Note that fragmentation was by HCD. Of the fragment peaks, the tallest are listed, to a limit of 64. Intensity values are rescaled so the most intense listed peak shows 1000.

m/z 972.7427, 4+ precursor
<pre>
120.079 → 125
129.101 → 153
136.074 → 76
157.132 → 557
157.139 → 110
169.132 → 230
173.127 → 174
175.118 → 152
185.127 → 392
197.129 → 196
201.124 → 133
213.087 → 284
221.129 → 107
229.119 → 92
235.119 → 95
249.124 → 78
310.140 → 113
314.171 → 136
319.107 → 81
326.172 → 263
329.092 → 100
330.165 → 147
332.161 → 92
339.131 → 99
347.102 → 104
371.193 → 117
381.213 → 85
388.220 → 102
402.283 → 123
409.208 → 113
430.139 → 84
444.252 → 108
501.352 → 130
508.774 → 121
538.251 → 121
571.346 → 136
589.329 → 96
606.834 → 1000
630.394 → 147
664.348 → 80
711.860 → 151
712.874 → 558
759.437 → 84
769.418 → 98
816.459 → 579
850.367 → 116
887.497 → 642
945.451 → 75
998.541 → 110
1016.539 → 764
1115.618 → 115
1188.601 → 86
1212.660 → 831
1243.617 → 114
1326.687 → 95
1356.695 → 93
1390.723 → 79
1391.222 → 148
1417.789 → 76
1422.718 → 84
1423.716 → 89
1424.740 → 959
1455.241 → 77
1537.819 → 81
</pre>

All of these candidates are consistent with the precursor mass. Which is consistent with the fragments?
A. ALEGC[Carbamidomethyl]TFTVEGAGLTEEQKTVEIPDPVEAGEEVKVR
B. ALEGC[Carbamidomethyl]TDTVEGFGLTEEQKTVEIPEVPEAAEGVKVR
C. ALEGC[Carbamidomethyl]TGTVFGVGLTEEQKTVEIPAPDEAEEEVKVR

Answer: A

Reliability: 99%
Fragment ions: immonium F (120.08) | a2 (157.13) | internal-PV-CO (169.13) | internal-TV-CO (173.13) | y1 (175.12) | b2 (185.13) | internal-PV (197.13) | internal-TV (201.12) | internal-PD (213.09) | internal-TF-CO (221.13) | internal-VE (229.12) | internal-TF (249.12) | internal-PDP (310.14) | b3 (314.17) | internal-GC[Carbamidomethyl]T (319.11) | internal-IPD (326.17) | internal-EGC[Carbamidomethyl]-H2O (329.09) | internal-TVE (330.17) | internal-EGC[Carbamidomethyl] (347.10) | b4 (371.19) | y3 (402.28) | internal-PDPV (409.21) | y8²⁺ (444.25) | y4 (501.35) | y9²⁺ (508.77) | internal-PDPVE (538.25) | y11²⁺ (606.83) | y5 (630.39) | y12²⁺ (664.35) | y13²⁺ (712.87) | y6 (759.44) | y14²⁺ (769.42) | y7 (816.46) | y8 (887.50) | y9 (1016.54) | y10 (1115.62) | y11 (1212.66) | y24²⁺ (1326.69) | y26²⁺ (1390.72) | y26²⁺ iso1 (1391.22) | y13 (1424.74) | y27²⁺ (1455.24) | y14 (1537.82)